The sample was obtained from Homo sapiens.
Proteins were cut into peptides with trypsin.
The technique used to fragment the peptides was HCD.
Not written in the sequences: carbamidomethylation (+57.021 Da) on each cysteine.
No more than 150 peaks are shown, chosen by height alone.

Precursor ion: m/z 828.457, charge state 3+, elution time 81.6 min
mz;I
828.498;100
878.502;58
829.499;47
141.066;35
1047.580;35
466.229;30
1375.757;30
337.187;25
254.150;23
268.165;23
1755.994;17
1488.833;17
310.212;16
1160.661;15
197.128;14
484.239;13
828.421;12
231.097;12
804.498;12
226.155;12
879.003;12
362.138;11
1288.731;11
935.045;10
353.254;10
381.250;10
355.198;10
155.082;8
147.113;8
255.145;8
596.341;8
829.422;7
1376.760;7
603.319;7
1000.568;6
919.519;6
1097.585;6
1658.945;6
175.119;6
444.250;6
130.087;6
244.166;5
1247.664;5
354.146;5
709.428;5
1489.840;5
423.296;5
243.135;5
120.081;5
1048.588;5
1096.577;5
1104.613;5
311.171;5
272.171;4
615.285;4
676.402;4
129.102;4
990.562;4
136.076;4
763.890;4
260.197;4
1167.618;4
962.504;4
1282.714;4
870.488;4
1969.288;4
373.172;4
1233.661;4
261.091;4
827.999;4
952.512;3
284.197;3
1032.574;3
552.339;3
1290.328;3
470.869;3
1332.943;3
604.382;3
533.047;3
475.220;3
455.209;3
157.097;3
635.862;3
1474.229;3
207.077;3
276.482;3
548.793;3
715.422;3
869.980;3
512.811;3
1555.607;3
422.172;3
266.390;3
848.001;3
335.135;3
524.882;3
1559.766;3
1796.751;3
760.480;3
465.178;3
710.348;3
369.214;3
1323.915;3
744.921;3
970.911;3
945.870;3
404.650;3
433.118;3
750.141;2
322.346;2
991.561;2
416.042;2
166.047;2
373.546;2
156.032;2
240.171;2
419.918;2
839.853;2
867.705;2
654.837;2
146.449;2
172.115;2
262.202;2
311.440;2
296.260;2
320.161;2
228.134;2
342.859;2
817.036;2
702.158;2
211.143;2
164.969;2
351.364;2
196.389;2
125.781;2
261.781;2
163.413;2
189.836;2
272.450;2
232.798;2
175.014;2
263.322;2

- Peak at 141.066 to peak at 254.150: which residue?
  Observed difference: 113.084. Matching residue: leucine or isoleucine (L/I). Residue mass: 113.084.

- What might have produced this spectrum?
  [Carbamyl]-PITEMLPGILSQLGADSLTSLRK, probability 0.99

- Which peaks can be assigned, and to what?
  878.502	y17^2
141.066	b1
1047.580	y10
466.229	b4-18
1375.757	y13
337.187	b3-18
254.150	b2
268.165	int. LPG
1755.994	y17
1488.833	y14
1160.661	y11
484.239	b4
231.097	int. TE
804.498	y7
226.155	a2
879.003	y17^2 M+1
362.138	int. TEM
1288.731	y12
935.045	y18^2
381.250	int. LPGI
355.198	b3
155.082	int. PG
147.113	y1
596.341	int. PGILSQ
1376.760	y13 M+1
1000.568	y19^2
919.519	y8
1658.945	y16
130.087	y1-17
1489.840	y14 M+1
1048.588	y10 M+1
615.285	b5
129.102	y1-18
990.562	y9
870.488	y17-17^2 M+1
261.091	int. EM
284.197	int. GIL
604.382	y5
475.220	int. ITEM
635.862	y12-18^2
869.980	y17-17^2
710.348	b6-18
744.921	y14^2
991.561	y9 M+1
211.143	int. LP